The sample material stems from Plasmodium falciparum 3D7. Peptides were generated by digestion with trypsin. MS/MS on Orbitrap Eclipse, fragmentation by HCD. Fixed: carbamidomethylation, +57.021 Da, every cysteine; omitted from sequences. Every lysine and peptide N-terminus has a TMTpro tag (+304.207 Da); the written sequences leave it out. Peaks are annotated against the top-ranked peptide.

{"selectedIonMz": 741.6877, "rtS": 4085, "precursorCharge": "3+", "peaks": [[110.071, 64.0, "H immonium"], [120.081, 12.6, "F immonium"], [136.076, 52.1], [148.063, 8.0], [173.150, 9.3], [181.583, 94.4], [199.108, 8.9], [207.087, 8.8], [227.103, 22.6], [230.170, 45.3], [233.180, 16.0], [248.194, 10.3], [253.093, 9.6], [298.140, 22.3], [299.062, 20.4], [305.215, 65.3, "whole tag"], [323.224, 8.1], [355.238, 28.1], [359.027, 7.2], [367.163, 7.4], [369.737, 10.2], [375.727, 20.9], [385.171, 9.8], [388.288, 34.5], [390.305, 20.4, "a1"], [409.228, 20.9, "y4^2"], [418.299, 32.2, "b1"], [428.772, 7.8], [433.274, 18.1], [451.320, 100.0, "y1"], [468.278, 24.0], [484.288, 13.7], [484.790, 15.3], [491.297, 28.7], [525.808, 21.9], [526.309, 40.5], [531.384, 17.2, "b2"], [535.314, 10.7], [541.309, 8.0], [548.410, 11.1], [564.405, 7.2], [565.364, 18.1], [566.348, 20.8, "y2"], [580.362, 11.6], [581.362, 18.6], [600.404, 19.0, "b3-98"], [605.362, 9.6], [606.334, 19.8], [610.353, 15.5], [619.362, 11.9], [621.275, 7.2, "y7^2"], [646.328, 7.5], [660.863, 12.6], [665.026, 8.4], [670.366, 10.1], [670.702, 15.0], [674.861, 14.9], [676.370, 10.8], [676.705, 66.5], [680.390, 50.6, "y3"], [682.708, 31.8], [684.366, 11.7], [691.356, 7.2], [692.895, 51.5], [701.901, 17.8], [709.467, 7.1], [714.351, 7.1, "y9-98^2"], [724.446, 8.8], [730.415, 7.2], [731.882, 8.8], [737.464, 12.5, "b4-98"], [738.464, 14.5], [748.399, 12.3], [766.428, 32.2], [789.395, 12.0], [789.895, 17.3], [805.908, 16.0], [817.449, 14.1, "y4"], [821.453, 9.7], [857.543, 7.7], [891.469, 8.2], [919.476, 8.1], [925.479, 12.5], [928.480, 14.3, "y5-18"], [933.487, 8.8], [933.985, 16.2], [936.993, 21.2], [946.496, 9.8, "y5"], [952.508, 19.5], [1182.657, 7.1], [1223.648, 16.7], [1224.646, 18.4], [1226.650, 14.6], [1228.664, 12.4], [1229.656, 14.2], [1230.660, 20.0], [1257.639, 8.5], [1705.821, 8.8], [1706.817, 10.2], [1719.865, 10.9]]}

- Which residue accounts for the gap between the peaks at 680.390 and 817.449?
  A difference of 137.059 is observed; it matches histidine (H), residue mass 137.059.

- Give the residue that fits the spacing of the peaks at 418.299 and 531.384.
  The step is 113.085; leucine or isoleucine (L/I) has residue mass 113.084 and matches it.

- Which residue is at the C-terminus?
  K, lysine.

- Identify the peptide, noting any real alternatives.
  IIS(ph)HFT(ph)NEHNDK (0.99)

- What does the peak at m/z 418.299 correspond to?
  Peak at m/z 418.299, assigned b1: the first residue (I), charge 1+.

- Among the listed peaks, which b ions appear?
  b1 and b2.

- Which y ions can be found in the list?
  y1, y2, y3, y4, y5 and y7.